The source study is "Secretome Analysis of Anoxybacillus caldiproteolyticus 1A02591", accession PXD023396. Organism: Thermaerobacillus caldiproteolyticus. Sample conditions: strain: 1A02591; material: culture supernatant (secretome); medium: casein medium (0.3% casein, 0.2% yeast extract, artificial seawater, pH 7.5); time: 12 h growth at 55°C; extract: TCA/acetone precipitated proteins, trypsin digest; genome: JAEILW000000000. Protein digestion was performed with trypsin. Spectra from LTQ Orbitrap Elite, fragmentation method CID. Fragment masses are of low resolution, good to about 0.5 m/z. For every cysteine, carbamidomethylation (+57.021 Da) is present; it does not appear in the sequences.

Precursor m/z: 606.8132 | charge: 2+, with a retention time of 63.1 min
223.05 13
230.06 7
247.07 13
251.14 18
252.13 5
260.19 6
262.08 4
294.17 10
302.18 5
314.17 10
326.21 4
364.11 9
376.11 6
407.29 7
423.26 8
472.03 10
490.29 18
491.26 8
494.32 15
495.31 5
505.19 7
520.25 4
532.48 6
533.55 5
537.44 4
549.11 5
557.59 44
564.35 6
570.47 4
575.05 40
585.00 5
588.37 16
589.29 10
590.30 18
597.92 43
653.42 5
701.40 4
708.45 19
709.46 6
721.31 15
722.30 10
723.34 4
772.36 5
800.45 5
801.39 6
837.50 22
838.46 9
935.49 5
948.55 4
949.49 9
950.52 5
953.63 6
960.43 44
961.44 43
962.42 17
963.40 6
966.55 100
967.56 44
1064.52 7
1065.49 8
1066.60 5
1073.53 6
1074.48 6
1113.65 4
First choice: VM[Oxidation]EETIAYLK
Match confidence: 99%
Runners-up: none
Modifications: oxidation on M2
Formula: C54H89N11O18S
Monoisotopic mass: 1211.6108 Da
Mass error: +0.9 ppm
Matched intensity: 51%
Backbone bonds with an ion: 7 of 9
Protein: Arginase (HNR31_003065, A0A7V9Z963)
Protein positions: 207-216
Order not fixed by the main ion series: T5-I6, L9-K10
Ions assigned: 260.19 is y2, 423.26 is y3, 494.32 is y4, 708.45 is y6, 837.50 is y7, 966.55 is y8, 1113.65 is y9, 557.59 is y9²⁺, 247.07 is b2, 376.11 is b3, 505.19 is b4, 590.30 is y5-NH3, 948.55 is y8-H2O, 949.49 is y8-NH3, 588.37 is b5-H2O, 701.40 is b6-H2O, 772.36 is b7-H2O, 935.49 is b8-H2O, 597.92 is p-H2O²⁺, 495.31 is y4 iso1, 709.46 is y6 iso1, 838.46 is y7 iso1, 950.52 is y8-NH3 iso1, 967.56 is y8 iso1